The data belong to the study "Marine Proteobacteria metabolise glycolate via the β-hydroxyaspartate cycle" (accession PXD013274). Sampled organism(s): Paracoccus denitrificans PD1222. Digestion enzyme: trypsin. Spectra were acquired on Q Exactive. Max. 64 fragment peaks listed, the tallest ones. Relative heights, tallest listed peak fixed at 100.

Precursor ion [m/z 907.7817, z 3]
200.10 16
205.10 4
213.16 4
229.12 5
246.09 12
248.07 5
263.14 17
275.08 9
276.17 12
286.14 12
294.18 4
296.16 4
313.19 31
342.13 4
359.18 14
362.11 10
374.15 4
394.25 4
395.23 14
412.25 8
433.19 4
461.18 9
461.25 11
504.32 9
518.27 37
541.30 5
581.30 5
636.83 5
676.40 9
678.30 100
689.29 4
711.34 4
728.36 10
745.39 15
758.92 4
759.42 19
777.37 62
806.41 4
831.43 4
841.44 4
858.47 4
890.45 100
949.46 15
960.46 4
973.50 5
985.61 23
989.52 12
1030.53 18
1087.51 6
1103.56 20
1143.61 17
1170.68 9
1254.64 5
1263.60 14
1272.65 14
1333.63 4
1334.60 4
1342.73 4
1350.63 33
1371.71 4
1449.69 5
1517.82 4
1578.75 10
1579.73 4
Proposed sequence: QAIVEGFLDGIEVSC(+57.02)NVLVC(+57.02)GGQTR, 0.99
PTMs: carbamidomethylation on C15 and carbamidomethylation on C20
Explained intensity: 78%
Source protein: ATP-dependent carboxylate-amine ligase domain protein, ATP-grasp (Pden_3552, A1B7X8)
Protein positions: 176-200
Species: Paracoccus denitrificans
Fragment assignments: 276.17 -> y2, 461.25 -> y4, 518.27 -> y5, 678.30 -> y6, 777.37 -> y7, 890.45 -> y8, 989.52 -> y9, 1103.56 -> y10, 1263.60 -> y11, 1350.63 -> y12, 1449.69 -> y13, 1578.75 -> y14, 200.10 -> b2, 313.19 -> b3, 412.25 -> b4, 541.30 -> b5, 745.39 -> b7, 858.47 -> b8, 973.50 -> b9, 1030.53 -> b10, 1143.61 -> b11, 1272.65 -> b12, 1371.71 -> b13, 296.16 -> b3-NH3, 394.25 -> b4-H2O, 395.23 -> b4-NH3, 581.30 -> b6-NH3, 728.36 -> b7-NH3, 841.44 -> b8-NH3, 1254.64 -> b12-H2O, 205.10 -> int. GF, 213.16 -> int. IV, 229.12 -> int. VE, 248.07 -> int. SC(+57.02), 275.08 -> int. C(+57.02)N, 286.14 -> int. VEG, 362.11 -> int. SC(+57.02)N, 374.15 -> int. C(+57.02)NV, 461.18 -> int. VSC(+57.02)N